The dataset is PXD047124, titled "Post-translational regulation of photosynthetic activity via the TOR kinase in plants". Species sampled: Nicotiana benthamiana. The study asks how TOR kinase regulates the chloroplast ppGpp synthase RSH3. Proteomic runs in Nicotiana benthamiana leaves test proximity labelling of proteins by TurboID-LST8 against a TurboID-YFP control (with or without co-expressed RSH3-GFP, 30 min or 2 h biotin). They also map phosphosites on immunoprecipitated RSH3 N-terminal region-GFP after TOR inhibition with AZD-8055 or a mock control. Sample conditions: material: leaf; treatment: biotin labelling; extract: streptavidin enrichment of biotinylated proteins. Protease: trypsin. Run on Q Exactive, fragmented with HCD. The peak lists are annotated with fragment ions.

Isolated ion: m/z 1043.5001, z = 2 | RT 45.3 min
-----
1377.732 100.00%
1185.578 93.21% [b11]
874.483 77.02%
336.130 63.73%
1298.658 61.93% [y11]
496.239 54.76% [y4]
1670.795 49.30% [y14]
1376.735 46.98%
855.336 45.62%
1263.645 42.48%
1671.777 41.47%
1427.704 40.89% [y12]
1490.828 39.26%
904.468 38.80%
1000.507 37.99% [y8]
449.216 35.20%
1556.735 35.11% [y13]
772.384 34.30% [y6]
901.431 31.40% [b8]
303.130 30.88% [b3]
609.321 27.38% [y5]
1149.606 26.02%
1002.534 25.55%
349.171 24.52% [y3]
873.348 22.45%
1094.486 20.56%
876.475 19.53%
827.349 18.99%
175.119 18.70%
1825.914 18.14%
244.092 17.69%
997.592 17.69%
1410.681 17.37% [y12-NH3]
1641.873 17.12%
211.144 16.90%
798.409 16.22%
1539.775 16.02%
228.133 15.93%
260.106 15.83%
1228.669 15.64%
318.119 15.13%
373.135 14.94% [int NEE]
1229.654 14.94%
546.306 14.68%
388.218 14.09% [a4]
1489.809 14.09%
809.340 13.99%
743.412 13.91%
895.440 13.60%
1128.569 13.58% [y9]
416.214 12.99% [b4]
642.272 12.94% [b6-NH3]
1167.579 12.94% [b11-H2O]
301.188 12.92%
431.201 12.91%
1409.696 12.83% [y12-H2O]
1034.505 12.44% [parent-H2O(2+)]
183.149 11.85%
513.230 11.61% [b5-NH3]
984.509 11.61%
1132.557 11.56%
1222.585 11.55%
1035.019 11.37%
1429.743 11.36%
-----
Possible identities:
#1 TSNLNEELGQVEYIFSDK, 99%
Modified residues: none; Formula: C91H140N22O34; Error: -2.2 ppm; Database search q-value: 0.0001; Measured neutral mass: 2084.986 Da